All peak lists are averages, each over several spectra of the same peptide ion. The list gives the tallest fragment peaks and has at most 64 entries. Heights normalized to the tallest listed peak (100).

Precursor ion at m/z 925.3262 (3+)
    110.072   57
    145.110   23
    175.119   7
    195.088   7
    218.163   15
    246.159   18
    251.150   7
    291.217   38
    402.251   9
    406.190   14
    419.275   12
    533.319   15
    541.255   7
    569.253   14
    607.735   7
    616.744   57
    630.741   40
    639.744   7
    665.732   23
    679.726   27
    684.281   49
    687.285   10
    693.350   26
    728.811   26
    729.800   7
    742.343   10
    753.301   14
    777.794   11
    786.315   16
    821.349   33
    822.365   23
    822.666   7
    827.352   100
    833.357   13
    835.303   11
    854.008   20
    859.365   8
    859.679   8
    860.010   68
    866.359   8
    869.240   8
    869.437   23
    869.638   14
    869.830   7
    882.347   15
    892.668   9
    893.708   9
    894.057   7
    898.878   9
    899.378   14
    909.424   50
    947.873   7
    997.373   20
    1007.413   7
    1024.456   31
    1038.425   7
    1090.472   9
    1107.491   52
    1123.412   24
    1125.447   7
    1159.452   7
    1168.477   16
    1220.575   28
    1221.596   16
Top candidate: [iTRAQ4plex]-TC[Carbamidomethyl]YDS[Phospho]EDS[Phospho]GHLT[Phospho]DSEC[Carbamidomethyl]NQK[iTRAQ4plex] (prob. 0.98)
PTMs: an iTRAQ 4-plex tag on the N-terminus, carbamidomethylation on C2, phosphorylation on S5, phosphorylation on S8, phosphorylation on T12, carbamidomethylation on C16 and an iTRAQ 4-plex tag on K19
Theoretical neutral mass: 2772.9567 Da
Matched intensity: 45%
Organism: Mus musculus
Order taken from the database: S5-T12, S14-E15
Identified fragments:
110.07	H immonium
145.11	intact tag
195.09	internal GH
218.16	a1
246.16	b1
251.15	internal HL
291.22	y1
402.25	y2-NH3
406.19	b2
419.28	y2
533.32	y3
541.26	a3
569.25	b3
679.73	b10-H3PO4^2
684.28	b4
693.35	y4
753.30	b5-H3PO4
882.35	b6-H3PO4
892.67	precursor-H3PO4^3
909.42	y6
997.37	b7-H3PO4
1024.46	y7
1107.49	y8-H3PO4
1220.58	y9-H3PO4
1221.60	y9-H3PO4 isotope

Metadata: Sample: Mus musculus. Fragmentation type: HCD.